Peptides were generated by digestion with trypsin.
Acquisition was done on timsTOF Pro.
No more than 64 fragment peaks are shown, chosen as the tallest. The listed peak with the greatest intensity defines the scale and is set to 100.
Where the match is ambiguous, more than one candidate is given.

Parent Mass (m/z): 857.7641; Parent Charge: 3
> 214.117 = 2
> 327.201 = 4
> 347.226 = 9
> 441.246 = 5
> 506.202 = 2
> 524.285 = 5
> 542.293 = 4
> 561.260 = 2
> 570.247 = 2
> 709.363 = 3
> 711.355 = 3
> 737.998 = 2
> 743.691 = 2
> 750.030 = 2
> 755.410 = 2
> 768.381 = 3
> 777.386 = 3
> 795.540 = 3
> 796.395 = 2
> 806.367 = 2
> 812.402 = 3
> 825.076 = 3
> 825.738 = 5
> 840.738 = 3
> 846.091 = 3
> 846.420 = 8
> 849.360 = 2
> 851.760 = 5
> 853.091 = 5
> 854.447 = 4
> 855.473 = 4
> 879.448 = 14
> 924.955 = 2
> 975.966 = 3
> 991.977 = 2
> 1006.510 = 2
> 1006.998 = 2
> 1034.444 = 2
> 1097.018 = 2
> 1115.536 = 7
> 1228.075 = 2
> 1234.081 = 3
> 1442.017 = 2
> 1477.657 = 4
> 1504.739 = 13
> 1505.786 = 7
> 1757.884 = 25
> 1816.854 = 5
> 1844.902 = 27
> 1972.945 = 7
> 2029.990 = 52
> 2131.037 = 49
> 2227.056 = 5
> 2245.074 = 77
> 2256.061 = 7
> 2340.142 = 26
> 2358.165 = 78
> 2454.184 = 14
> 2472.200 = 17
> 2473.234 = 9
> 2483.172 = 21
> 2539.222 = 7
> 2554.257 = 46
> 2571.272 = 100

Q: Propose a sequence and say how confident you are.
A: VNLNTGQSPGVKDQDYTYMILSK (high)

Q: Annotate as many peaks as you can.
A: 2571.272 (precursor); 2358.165 (y21); 2245.074 (y20); 2029.990 (y18); 2131.037 (y19); 1844.902 (y16); 2340.142 (y21-18); 1757.884 (y15); 2472.200 (y22); 2454.184 (y22-18); 879.448 (y15^2); 1504.739 (y12); 347.226 (y3); 1115.536 (y9-18); 1972.945 (y17); 524.285 (b5-18); 851.760 (precursor-18^3); 441.246 (b4); 2227.056 (y20-18); 855.473 (y7); 542.293 (b5); 327.201 (b3); 768.381 (b15-18^2); 711.355 (b14-17^2); 709.363 (b7-18); 777.386 (b15^2); 1006.510 (y18-18^2); 1006.998 (y18-17^2); 1228.075 (y22-17^2); 796.395 (b8-18); 214.117 (b2)